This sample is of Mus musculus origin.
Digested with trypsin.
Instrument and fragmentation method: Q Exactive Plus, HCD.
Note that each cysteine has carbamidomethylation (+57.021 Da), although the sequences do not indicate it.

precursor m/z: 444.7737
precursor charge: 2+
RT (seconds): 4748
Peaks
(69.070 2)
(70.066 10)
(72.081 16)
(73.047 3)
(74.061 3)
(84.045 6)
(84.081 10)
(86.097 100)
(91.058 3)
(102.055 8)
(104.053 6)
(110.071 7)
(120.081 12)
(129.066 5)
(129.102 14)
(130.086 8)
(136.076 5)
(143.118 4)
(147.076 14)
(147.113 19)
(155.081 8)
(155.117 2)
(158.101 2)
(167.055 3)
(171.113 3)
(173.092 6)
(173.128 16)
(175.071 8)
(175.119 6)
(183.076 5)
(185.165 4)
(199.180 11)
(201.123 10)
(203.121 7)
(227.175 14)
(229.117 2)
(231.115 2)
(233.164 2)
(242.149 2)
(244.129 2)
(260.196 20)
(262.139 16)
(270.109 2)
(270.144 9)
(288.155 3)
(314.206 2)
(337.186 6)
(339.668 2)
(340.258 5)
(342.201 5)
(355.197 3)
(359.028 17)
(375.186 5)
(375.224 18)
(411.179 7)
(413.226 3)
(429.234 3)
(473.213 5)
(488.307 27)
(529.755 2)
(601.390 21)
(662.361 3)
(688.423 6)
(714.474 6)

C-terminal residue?
Lysine, i.e. K.

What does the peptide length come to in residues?
The peptide has 8 residues.

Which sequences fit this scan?
  SSILLIDK, probability 0.99

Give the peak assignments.
84.08 = imm(K-NH3), 86.10 = imm(L/I), 129.10 = y1-H2O, 130.09 = y1-NH3, 147.08 = a2, 147.11 = y1, 173.13 = internal SI-CO, 175.07 = b2, 199.18 = internal IL-CO, 201.12 = internal SI, 227.18 = internal IL, 229.12 = internal ID, 244.13 = y2-H2O, 262.14 = y2, 270.14 = b3-H2O, 288.16 = b3, 314.21 = internal SIL, 340.26 = internal ILL, 342.20 = internal LID, 375.22 = y3, 488.31 = y4, 601.39 = y5, 714.47 = y6

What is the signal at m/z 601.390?
m/z 601.390 represents y5, namely the last 5 residues (LLIDK), charge 1+.

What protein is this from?
Synaptopodin (Synpo, Q8CC35), residues 384 to 391.

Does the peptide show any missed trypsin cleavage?
None present.